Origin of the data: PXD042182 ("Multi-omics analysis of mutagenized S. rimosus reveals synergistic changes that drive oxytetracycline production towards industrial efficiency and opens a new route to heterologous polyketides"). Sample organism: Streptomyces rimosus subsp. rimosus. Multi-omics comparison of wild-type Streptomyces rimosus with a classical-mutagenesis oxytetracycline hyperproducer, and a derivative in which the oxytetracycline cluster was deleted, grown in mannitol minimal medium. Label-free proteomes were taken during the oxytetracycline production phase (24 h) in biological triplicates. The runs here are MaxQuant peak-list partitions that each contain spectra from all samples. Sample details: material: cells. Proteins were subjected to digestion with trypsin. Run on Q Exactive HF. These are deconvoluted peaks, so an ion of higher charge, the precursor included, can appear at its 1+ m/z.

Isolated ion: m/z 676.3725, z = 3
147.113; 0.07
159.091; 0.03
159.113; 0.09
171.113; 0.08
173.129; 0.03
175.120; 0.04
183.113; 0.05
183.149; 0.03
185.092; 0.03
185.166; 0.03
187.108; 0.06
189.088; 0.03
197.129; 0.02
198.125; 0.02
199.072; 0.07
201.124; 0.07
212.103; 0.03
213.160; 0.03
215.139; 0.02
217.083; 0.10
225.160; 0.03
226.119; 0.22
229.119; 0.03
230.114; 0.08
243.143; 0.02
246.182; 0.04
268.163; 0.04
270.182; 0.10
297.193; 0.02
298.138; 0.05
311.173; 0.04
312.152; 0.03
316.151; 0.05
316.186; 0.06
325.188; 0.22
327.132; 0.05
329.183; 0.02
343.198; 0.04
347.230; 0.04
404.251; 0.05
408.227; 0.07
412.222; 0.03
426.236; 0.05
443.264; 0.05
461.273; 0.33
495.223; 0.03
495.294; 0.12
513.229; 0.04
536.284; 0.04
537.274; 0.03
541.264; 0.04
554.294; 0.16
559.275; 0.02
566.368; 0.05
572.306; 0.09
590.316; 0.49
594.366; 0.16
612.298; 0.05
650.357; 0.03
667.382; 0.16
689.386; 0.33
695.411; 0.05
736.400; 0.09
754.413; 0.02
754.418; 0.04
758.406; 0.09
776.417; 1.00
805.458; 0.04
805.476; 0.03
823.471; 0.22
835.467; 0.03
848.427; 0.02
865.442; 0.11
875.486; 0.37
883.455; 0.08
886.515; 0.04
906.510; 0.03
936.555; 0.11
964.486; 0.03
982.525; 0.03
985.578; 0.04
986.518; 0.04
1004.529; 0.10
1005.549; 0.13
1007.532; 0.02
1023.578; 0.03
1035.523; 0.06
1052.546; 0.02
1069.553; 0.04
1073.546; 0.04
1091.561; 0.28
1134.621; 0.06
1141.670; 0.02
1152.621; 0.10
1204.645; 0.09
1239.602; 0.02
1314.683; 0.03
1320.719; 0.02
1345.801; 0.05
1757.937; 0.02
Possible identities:
  LGVPQVTQLSEVSVEGGTVK: 99%
Modified residues: none
Formula: C88H151N23O31
Calculated monoisotopic mass: 2026.0946 Da
Explained intensity: 78%
Bond coverage: 17 of 19
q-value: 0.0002
Measured neutral mass: 2026.096 Da
Interpreted peaks: {"y1": 147.113, "y2": 246.182, "y3": 347.230, "y4": 404.251, "y5": 461.273, "y6": 590.316, "y7": 689.386, "y8": 776.417, "y9": 875.486, "y10": 1004.529, "y11": 1091.561, "y12": 1204.645, "y17": 1757.937, "b2": 171.113, "b3": 270.182, "b5": 495.294, "b6": 594.366, "b7": 695.411, "b8": 823.471, "b9": 936.555, "b10": 1023.578, "b11": 1152.621, "y5-H2O": 443.264, "y6-H2O": 572.306, "y8-H2O": 758.406, "y10-H2O": 986.518, "y11-H2O": 1073.546, "y11-H2O^2": 537.274, "y13-H2O": 1314.683, "b8-H2O": 805.458, "b11-H2O": 1134.621, "b13-H2O": 1320.719, "a6": 566.368, "int(VS-CO)": 159.113, "int(VT-CO)": 173.129, "int(VT-H2O)": 183.113, "int(VS)": 187.108, "int(SE-CO)": 189.088, "int(VP)": 197.129, "int(PQ-CO)": 198.125, "int(SE-H2O)": 199.072, "int(VT)": 201.124, "int(TQ-H2O)": 212.103, "int(SE)": 217.083, "int(PQ)": 226.119, "int(EV)": 229.119, "int(TQ)": 230.114, "int(SEV-H2O)": 298.138, "int(QVT-H2O)": 311.173, "int(SEV)": 316.151, "int(VPQ)": 325.188, "int(QVT)": 329.183, "int(TQL)": 343.198, "int(PQVT)": 426.236, "int(PQVTQ)": 554.294, "int(PQVTQL)": 667.382}